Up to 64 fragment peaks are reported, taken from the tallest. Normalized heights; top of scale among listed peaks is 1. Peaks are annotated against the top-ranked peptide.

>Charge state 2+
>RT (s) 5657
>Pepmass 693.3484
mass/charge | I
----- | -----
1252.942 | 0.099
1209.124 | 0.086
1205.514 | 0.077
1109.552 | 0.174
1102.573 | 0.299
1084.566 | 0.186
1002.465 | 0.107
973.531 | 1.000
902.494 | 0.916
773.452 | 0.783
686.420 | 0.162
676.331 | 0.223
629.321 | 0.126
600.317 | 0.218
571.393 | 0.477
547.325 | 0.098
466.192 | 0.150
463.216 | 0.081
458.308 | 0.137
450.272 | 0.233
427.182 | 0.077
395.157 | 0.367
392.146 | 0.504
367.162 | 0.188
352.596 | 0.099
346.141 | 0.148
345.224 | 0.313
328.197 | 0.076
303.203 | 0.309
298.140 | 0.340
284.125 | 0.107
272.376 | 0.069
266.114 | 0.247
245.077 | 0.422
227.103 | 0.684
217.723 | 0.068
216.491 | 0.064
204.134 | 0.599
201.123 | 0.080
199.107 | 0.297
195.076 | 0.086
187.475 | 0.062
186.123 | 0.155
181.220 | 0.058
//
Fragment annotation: 199.11: int. PE-CO | 227.10: int. PE | 266.11: b3-H2O | 284.13: b3 | 298.14: int. PEA | 328.20: y3-NH3 | 345.22: y3 | 395.16: b4-H2O | 427.18: int. PEAE | 458.31: y4 | 466.19: b5-H2O | 571.39: y5 | 600.32: y11++ | 686.42: y6 | 773.45: y7 | 902.49: y8 | 973.53: y9 | 1084.57: y10-H2O | 1102.57: y10
Plausible peptides:
1. EGPEAESDLIAVR	99%
Mods: none; Matched intensity: 62%; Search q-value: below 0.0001; Source protein: Manganese-dependent ADP-ribose/CDP-alcohol diphosphatase (CT2092, Q8KAR4); Residues: 58-70; Precursor neutral mass: 1384.682 Da; Order not fixed by the main ion series: E1-G2, A11-R13

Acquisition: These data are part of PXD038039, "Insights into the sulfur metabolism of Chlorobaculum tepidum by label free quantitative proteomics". The sample analysed here came from Chlorobaculum tepidum TLS. Conditions of this sample: material: whole cell lysate; time: 40 hours post incubation. Protease: trypsin. Fragmentation = HCD.